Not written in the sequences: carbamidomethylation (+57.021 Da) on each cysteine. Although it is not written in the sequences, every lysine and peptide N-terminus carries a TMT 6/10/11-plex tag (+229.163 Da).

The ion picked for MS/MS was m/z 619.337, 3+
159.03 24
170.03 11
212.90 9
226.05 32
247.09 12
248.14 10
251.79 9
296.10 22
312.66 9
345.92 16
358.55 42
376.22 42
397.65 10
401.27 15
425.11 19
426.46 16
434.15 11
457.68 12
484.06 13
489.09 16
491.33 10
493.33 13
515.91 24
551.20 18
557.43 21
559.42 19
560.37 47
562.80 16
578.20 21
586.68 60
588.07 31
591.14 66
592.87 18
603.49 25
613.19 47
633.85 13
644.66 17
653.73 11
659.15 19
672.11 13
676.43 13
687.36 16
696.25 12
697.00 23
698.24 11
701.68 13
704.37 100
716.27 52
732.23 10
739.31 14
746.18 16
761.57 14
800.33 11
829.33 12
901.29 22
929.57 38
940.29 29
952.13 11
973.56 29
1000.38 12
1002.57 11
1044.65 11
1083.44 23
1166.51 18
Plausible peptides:
- FVDIPQLGVS[Phospho]DK | confident, 99%
PTMs: phosphorylation on S10
Matched intensity: 35%
Cleavages seen: 4 of 11
Organism: Homo sapiens
Residues whose order the peaks leave open: F1-I4, P5-Q6, L7-S10
Matched peaks:
y1	376.22
y2	491.33
y3-H3PO4	560.37
p-H3PO4(3+)	586.68
b3 or b9-H2O(2+)	591.14
p-H2O(3+)	613.19
b4	704.37
y5-H3PO4	716.27
y4-H2O	739.31
b6	929.57

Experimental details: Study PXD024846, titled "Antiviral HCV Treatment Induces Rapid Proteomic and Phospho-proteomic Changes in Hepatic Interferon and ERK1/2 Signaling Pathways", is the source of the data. Organism of origin: Homo sapiens. Sample details: material: liver biopsy; clinical group: chronic hepatitis C virus infection; treatment: before and after direct-acting antiviral therapy mixed in TMT plex. MS instrument: Orbitrap Fusion. Fragment masses are of low resolution, good to about 0.5 m/z.